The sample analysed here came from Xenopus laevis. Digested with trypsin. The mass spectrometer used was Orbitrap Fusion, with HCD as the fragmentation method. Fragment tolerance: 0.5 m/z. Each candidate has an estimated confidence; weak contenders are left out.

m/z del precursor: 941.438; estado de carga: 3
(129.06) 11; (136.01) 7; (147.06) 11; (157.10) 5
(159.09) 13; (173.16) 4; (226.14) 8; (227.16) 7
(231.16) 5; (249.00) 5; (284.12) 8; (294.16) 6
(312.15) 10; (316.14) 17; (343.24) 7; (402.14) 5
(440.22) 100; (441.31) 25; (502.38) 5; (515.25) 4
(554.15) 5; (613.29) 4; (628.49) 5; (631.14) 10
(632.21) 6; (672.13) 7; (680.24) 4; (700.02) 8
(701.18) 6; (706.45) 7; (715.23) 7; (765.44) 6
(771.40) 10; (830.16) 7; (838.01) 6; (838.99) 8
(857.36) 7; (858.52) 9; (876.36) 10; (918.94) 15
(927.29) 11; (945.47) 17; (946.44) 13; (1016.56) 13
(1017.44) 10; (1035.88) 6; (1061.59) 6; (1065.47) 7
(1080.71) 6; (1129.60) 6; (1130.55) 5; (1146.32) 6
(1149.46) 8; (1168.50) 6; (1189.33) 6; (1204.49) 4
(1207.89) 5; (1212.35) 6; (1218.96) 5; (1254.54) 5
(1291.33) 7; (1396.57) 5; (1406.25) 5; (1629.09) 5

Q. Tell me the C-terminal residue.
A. K = lysine.

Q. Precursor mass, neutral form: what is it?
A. Neutral mass: 2821.292 Da; formula: (m/z − 1.00728) × 3.

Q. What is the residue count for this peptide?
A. Length: 27 residues.

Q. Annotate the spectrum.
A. 147.06 (y1+ +K) | 343.24 (y3+ +PV) | 440.22 (y4+ +P) | 771.40 (y7+ +AFL) | 858.52 (y8+ +S) | 945.47 (y9+ +S) | 1016.56 (y10+ +A) | 1129.60 (y11+ +I) | 680.24 (y13++ +TE) | 1254.54 (y24++) | 316.14 (b3+ +TDV) | 631.14 (b5+ +WE) | 1291.33 (b12+) | 129.06 (y1-H2O+) | 700.02 (y14-H2O++) | 613.29 (b5-H2O+) | 159.09 (immonium W) | 441.31 (y4+ isotope) | 946.44 (y9+ isotope) | 1130.55 (y11+ isotope)

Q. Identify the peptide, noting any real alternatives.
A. TDVWETGQSDGDDGTEIASSAFLPPVK
Confidence: high, 98%
Other possibilities: none in contention